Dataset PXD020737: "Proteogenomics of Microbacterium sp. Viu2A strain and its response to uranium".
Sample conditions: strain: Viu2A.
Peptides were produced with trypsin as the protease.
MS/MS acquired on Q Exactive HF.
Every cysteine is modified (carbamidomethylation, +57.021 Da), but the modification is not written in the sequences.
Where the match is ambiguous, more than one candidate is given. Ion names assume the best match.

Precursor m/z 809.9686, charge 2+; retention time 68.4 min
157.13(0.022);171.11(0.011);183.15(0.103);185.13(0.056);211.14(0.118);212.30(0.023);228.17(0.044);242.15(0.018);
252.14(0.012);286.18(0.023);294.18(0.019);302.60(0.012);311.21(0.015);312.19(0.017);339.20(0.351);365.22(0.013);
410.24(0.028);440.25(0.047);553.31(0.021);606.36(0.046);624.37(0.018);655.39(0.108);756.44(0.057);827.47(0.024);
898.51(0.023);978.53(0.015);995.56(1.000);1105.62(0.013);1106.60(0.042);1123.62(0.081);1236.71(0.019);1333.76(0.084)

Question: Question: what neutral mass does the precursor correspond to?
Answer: Applying (m/z − 1.00728) × 2 yields 1617.923 Da.

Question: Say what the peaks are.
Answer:
mz,ion
655.39,y6
756.44,y7 +T
827.47,y8 +A
898.51,y9 +A
995.56,y10 +P
1123.62,y11 +Q
1236.71,y12 +L
1333.76,y13 +P
185.13,b2 +AL
286.18,b3 +T
624.37,b6 +PLQ
978.53,y10-NH3
1105.62,y11-H2O
1106.60,y11-NH3
553.31,y11-H2O^2+
365.22,b4-H2O
606.36,b6-H2O
157.13,a2
183.15,int(PL-CO)
211.14,int(PL)
242.15,int(LQ)
294.18,int(LTP-H2O)
312.19,int(LTP)
339.20,int(PLQ)
410.24,int(LQPA)
440.25,int(TPLQ)

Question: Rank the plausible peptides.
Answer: ALTPLQPAATPAAQIR
Chance of being right: 99%